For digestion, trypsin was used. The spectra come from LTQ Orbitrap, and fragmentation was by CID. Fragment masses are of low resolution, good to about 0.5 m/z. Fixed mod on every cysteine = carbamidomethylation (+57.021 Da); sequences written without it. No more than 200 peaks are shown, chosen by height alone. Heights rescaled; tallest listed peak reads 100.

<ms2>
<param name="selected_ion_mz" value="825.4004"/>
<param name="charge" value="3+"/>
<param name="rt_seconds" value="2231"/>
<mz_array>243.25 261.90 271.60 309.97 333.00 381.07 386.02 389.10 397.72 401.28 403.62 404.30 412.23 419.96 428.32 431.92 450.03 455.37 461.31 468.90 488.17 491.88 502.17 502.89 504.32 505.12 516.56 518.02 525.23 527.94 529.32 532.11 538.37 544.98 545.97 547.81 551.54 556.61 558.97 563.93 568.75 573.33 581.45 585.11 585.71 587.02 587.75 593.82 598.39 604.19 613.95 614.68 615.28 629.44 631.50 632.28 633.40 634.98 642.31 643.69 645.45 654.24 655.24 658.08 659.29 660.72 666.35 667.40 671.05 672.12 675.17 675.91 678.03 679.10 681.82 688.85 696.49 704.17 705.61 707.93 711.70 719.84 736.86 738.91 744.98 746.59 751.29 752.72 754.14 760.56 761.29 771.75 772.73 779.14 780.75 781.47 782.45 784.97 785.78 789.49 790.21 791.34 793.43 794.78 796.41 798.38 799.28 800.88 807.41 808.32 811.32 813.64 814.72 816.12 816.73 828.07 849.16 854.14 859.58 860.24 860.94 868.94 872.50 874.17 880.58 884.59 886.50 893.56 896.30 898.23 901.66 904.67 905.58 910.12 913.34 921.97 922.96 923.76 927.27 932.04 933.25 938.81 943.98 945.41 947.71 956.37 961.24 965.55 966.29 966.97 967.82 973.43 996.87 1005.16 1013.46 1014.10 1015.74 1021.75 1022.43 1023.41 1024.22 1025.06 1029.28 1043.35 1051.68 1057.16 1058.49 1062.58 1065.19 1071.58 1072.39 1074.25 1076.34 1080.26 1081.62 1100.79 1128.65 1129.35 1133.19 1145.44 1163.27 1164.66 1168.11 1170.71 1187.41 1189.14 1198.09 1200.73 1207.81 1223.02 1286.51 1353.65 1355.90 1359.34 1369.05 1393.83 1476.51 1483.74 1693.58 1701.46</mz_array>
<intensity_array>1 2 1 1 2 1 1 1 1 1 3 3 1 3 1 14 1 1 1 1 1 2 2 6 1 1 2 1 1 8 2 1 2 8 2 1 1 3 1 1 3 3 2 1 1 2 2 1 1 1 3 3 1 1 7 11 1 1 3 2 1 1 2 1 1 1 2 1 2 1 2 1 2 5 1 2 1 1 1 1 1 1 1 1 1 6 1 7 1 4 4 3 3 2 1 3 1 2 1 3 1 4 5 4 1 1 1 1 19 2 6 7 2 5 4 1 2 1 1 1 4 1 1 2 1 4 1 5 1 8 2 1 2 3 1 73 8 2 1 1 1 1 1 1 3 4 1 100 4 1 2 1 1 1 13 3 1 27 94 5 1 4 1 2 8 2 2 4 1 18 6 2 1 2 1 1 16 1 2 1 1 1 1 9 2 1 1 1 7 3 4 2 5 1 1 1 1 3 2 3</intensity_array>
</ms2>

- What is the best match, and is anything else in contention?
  {"AFNVLSGQDEGAIDYIDYNNKK": 0.99}

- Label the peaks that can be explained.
  y17(2+) = 965.55, y18(2+) = 1022.43, y16(2+) = 921.97, y19(2+) = 1071.58, y20(2+) = 1128.65, b4 = 431.92, y18-NH3(2+) or y18-H2O(2+) = 1013.46, b6 = 632.28, b5 = 544.98, y4 = 502.89, y13(2+) = 771.75, y8 = 1057.16, b5 isotope = 545.97, b16 = 1693.58, b6 isotope = 633.40

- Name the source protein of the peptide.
  Methionine synthase (C8U37_12421, A0A2T5IBA8), residues 551 to 572.

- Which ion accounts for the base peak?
  The peak at m/z 965.55 belongs to y17(2+), i.e. the last 17 residues (SGQDEGAIDYIDYNNKK), charge 2+.

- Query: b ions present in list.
  b4, b5, b6 and b16.

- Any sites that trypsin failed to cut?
  Missed sites: 1, after K21.